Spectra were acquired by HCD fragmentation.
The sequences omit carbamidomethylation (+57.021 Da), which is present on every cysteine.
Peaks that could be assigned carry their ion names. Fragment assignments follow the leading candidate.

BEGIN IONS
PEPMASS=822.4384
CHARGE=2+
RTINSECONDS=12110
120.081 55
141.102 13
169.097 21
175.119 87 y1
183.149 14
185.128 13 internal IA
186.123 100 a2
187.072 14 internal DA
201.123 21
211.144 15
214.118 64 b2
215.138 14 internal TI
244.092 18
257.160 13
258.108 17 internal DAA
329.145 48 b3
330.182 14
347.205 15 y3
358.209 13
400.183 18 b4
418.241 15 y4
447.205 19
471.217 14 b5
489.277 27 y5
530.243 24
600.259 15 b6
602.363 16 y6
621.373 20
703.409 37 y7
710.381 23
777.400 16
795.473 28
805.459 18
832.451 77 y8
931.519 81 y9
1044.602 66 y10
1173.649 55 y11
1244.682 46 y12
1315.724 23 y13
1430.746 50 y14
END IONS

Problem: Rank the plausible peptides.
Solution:
#1 NVDAAELVETIAATAR - 99%

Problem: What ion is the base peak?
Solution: The signal at m/z 186.123 corresponds to a2, namely the first 2 residues (NV), charge 1+, minus CO.

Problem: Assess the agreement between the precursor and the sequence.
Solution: That is an error of +5.9 ppm, since the calculated m/z is 822.4336.

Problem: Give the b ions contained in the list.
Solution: b2, b3, b4, b5 and b6.